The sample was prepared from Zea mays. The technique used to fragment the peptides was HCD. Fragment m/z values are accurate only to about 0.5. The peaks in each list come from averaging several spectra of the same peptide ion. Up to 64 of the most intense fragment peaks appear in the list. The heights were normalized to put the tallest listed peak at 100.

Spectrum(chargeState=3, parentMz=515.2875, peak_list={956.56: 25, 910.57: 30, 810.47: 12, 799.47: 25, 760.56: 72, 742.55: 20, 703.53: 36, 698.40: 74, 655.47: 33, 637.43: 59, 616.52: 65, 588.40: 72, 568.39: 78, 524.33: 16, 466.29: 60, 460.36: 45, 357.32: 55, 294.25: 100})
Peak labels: b5 (568.39); y6 (616.52); b6-H2O (637.43); b6 (655.47); y7 (703.53); y8-H2O (742.55); y8 (760.56); b9-H2O (910.57)
Best hit: HLFIGSEGSLGVVTK, probability 0.90
Share of listed intensity explained: 45%
Backbone bonds with an ion: 5 of 14